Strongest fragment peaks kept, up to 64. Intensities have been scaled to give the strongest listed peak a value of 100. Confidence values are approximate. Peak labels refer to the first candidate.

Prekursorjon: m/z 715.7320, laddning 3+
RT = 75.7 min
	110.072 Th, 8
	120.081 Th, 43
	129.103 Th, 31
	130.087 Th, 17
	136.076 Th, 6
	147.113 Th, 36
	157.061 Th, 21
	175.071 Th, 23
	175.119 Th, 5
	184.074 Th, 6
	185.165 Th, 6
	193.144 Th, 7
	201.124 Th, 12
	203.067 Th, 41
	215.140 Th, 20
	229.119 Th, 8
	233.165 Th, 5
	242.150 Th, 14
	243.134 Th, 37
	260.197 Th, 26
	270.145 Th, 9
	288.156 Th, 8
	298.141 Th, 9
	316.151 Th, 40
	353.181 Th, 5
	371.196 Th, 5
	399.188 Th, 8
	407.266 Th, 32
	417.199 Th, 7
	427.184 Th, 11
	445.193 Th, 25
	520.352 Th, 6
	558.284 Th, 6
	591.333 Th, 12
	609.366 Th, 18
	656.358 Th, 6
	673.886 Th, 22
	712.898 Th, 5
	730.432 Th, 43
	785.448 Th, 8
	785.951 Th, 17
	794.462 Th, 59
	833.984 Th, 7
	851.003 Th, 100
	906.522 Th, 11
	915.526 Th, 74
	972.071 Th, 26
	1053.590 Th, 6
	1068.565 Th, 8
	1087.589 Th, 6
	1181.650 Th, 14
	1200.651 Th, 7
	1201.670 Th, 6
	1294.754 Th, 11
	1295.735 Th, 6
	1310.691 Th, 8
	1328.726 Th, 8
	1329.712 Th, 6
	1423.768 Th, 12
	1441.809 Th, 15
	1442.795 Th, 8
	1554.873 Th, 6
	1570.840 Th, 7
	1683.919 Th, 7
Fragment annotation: 147.11 = y1 +K | 260.20 = y2 +L | 407.27 = y3 +F | 520.35 = y4 +I | 609.37 = y10 2+ | 673.89 = y11 2+ +E | 730.43 = y12 2+ +I | 794.46 = y13 2+ +Q | 851.00 = y14 2+ +L | 915.53 = y15 2+ +E | 972.07 = y16 2+ +L | 203.07 = b2 +SD | 316.15 = b3 +L | 445.19 = b4 +E | 558.28 = b5 +L | 129.10 = y1-H2O | 130.09 = y1-NH3 | 785.45 = y13-H2O 2+ | 785.95 = y13-NH3 2+ | 906.52 = y15-H2O 2+ | 298.14 = b3-H2O | 427.18 = b4-H2O | 175.07 = a2 | 288.16 = a3 | 417.20 = a4 | 201.12 = internal-DL-CO | 215.14 = internal-LE-CO | 229.12 = internal-DL | 242.15 = internal-LQ | 243.13 = internal-LE | 353.18 = internal-ELQ-H2O | 371.20 = internal-ELQ | 120.08 = Imm-F
Match: SDLELQIEGLREELIFLK
Estimated confidence: confident
Chemical formula: C97H161N23O31; Calculated monoisotopic mass: 2144.1729 Da; Intensity explained: 77%; Bonds covered: 11 of 17; From protein: Keratin 92 (krt92, A0A8M1N5Q5); Protein's organism: Danio rerio; Order not shown by the fragments: S1-D2, G9-L14

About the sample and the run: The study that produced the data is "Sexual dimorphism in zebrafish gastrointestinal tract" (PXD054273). Derived from Danio rerio. Recorded for this sample: material: gastrointestinal tract. The protease here was trypsin. Setup: Q Exactive HF, HCD.